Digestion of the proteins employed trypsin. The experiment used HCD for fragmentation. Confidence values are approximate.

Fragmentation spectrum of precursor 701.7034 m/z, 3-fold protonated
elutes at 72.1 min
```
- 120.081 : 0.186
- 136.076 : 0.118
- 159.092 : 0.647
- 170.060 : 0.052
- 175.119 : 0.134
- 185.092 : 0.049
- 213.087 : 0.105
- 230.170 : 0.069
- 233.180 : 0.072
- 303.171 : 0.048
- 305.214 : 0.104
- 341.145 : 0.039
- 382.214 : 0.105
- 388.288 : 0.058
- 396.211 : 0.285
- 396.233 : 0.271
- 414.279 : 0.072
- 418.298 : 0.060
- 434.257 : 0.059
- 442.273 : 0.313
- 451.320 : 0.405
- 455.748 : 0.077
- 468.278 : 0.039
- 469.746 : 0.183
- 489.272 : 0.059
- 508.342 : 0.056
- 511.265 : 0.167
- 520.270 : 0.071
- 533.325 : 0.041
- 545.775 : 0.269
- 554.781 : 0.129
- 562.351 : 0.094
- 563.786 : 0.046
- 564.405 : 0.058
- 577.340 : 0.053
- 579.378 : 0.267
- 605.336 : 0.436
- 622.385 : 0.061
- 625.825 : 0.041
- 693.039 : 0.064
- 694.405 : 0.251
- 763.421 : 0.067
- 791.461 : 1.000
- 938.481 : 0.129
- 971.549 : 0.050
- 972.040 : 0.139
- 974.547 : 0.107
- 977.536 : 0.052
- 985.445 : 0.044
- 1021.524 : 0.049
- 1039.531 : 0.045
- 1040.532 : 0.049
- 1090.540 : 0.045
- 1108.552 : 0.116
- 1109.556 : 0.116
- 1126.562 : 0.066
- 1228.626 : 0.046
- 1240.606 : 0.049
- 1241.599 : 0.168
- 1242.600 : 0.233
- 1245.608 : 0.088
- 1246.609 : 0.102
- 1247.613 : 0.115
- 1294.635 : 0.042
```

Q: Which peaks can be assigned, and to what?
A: y1 +K[TMTpro] (451.320) | y2 +Q (579.378) | y3 +D (694.405) | y4 +P (791.461) | y4^2 (396.233) | y5 +W (977.536) | y5^2 (489.272) | b1 +[TMTpro]-H (442.273) | b2 +Y (605.336) | b2^2 (303.171) | b3^2 +W (396.211) | b4 +F (938.481) | b4^2 (469.746) | b5 +T (1039.531) | b5^2 (520.270) | b6 +S (1126.562) | b6^2 (563.786) | y2-NH3 (562.351) | b5-H2O (1021.524) | b5-H2O^2 (511.265) | b6-H2O (1108.552) | b6-H2O^2 (554.781) | b7-H2O (1294.635) | a1 (414.279) | a2 (577.340) | a3 (763.421) | internal PD-CO (185.092) | internal PD (213.087) | internal PDQ (341.145) | immonium F (120.081) | immonium Y (136.076) | immonium W (159.092) | tag ion (305.214) | b5 M+1 (1040.532) | b6-H2O M+1 (1109.556)

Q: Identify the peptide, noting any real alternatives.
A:
1. [TMTpro]-HYWFTSWPDQK[TMTpro], probability 99%

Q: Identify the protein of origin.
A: Tyrosine-protein phosphatase non-receptor type 5 (Ptpn5, P54830), residues 429 to 439.

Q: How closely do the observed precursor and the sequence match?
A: The theoretical m/z is 701.7030, which gives an error of +0.6 ppm.

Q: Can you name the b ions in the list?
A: b1, b2, b3, b4, b5 and b6.